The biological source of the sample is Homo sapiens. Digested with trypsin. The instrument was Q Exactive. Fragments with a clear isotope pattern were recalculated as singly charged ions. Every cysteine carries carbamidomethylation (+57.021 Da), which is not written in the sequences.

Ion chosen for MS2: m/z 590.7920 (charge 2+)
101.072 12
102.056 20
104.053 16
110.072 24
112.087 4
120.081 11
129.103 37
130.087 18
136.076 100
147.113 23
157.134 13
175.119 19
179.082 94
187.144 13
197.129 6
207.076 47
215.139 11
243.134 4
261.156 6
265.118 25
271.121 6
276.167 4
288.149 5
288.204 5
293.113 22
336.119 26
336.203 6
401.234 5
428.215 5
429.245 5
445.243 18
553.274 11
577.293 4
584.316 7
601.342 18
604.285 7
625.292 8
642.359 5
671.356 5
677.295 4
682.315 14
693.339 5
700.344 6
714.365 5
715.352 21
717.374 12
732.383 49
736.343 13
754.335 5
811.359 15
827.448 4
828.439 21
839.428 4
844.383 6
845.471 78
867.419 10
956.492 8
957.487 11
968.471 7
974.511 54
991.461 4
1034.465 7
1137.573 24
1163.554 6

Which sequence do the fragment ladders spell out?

Precursor m/z 590.7920 at 2+ works out to 1179.569 Da neutral mass.

Start at 19.018 (water plus a proton) and follow the y series from the C-terminus:
y1 147.113: +128.095 = K
y2 261.156: +114.043 = N
y4 445.243: +184.087 = a gap, perhaps P + S
y5 601.342: +156.099 = R
y6 732.383: +131.041 = M
y7 845.471: +113.088 = L/I
y8 974.511: +129.040 = E
Last y ion to MH+: 206.07 = Y with the terminal +43.01

Reading the b ions from the N-terminus, with a proton (1.007) as the start:
b1 207.076: +206.069 = Y with the terminal +43.01
b2 336.119: +129.043 = E
b? 736.343: +400.224 = a gap that this step does not resolve
b? 1034.465: +298.122 = a gap that this step does not resolve
MH+ less water exceeds the last b ion by 128.10, corresponding to K

What the steps support is (+43.01)-YELMR[184.087]NK; they leave the rest open. L = Leu or Ile.

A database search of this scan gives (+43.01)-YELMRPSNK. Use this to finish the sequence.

PS accounts for the 184.087 gap (calc. 184.085).
Total: 1179.571 Da calculated, 1179.569 Da from the precursor.

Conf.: 90%
Annotation: 136.076: immonium Y | 179.082: a1 | 845.471: y7 | 974.511: y8 | 732.383: y6 | 207.076: b1 | 129.103: y1-18 | 336.119: b2 | 147.113: y1 | 715.352: y6-17 | 828.439: y7-17 | 102.056: immonium E | 445.243: y4 | 130.087: y1-17 | 601.342: y5 | 104.053: immonium M | 736.343: b5 | 957.487: y8-17 | 215.139: int. EL-28 | 956.492: y8-18 | 584.316: y5-17 | 1034.465: b8 | 261.156: y2 | 428.215: y4-17 | 401.234: int. LMR | 288.149: int. MR | 714.365: y6-18 | 112.087: immonium R-17 | 243.134: int. EL